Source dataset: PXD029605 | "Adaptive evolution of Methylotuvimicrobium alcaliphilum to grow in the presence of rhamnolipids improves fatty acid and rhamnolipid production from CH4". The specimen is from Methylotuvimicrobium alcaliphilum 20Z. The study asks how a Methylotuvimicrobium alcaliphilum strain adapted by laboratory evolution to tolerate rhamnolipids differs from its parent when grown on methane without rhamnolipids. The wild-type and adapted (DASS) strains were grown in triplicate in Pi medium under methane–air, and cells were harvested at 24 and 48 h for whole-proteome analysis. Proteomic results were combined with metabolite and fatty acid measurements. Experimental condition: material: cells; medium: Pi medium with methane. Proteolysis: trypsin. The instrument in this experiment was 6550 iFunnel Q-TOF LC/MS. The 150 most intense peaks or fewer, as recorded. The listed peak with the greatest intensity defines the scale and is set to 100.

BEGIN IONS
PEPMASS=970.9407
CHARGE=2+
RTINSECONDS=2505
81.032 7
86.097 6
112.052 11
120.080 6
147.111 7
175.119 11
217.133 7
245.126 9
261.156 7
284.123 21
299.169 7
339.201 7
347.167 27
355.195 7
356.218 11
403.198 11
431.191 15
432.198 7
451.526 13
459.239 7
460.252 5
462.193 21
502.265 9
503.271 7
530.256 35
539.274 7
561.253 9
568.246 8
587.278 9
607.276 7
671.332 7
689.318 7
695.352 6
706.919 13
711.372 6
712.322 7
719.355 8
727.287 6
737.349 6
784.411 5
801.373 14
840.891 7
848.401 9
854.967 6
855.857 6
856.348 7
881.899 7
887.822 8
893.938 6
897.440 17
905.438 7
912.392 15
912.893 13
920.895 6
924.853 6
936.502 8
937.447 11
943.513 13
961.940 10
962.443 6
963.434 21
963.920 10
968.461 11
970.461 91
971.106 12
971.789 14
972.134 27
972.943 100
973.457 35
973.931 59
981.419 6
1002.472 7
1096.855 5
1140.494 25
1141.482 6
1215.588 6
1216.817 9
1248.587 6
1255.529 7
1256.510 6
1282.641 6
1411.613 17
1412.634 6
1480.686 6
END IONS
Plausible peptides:
* FPGEVGVDGDYMIVN(+0.98)GDR 0.99
PTMs: deamidation on N15; Molecular formula: C84H125N21O30S; Theoretical neutral mass: 1939.8622 Da; Explained intensity: 27%; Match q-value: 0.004; Protein match: Glyceraldehyde-3-phosphate dehydrogenase (gap, G4T2L6); Protein positions: 57-74; Species: Methylotuvimicrobium alcaliphilum; Neutral mass: 1939.867 Da; Order taken from the database: F1-P2, G3-E4, G9-D10, Y11-I13, G16-D17
What each peak is:
| m/z | ion |
|---|---|
| 86.097 | L/I immonium |
| 120.080 | F immonium |
| 175.119 | y1 |
| 217.133 | a2 |
| 245.126 | b2 |
| 284.123 | int. PGE |
| 347.167 | y3 |
| 403.198 | a4 |
| 431.191 | b4 |
| 432.198 | b4 13C |
| 462.193 | y4 |
| 502.265 | a5 |
| 530.256 | b5 |
| 561.253 | y5 |
| 587.278 | b6 |
| 801.373 | b8 |
| 961.940 | precursor-H2O^2 |
| 962.443 | precursor-H2O^2 13C |
| 968.461 | y8 |
| 1140.494 | y10 |
| 1255.529 | y11 |
| 1411.613 | y13 |